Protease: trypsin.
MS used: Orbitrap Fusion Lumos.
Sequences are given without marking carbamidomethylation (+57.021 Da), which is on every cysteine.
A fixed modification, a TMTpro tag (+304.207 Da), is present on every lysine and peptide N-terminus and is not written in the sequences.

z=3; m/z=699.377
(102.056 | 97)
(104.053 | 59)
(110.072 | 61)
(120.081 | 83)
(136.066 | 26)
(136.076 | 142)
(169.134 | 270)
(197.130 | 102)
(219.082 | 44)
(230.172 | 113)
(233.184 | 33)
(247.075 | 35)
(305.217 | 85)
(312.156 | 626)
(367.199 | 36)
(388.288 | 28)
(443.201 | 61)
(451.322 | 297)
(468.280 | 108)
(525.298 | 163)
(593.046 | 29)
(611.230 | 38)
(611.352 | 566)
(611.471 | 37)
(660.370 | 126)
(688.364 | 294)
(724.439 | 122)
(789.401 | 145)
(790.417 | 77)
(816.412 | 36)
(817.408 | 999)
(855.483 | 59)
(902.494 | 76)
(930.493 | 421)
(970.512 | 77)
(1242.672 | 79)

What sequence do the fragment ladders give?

A neutral mass of 2095.109 Da follows from the precursor at m/z 699.377 with charge 3+.

Series: y; read from: C-terminus; start: water plus a proton (19.018):
y1 451.322: +432.304 = K(+304.21)
y2 611.352: +160.030 = C(+57.02)
y3 724.439: +113.087 = L/I
y4 855.483: +131.044 = M
y5 970.512: +115.029 = D
From the last y ion up to MH+: 1125.60 = a stretch of undetermined residues

b ladder, starting at 1.007 for a proton, read from the N-terminus:
b1 468.280: +467.273 = Y with the terminal +304.21
b2 525.298: +57.018 = G
b3 688.364: +163.066 = Y
b4 817.408: +129.044 = E
b5 930.493: +113.085 = L/I

The complement of y 970.512 lies 196.12 from b 930.493: a gap (could be P + V, in either order)

Reading, N- to C-terminus: YGYEL<gap 196.12>DMLCK (unresolved stretches are given as masses). L stands for leucine or isoleucine, which have the same mass.

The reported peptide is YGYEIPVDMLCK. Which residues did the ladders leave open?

Gap 196.12 -> PV (196.121)
Whole peptide: calculated 2095.098 Da, measured 2095.109.

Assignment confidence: 0.99
Explained peaks: 102.056 [imm(E)] | 104.053 [imm(M)] | 136.076 [imm(Y)] | 169.134 [internal-PV-CO] | 197.130 [internal-PV] | 219.082 [internal-DM-CO] | 247.075 [internal-DM] | 305.217 [tag ion] | 312.156 [internal-PVD] | 443.201 [internal-PVDM] | 451.322 [y1] | 468.280 [b1] | 525.298 [b2] | 611.352 [y2] | 660.370 [a3] | 688.364 [b3] | 724.439 [y3] | 817.408 [b4] | 855.483 [y4] | 902.494 [a5] | 930.493 [b5] | 970.512 [y5]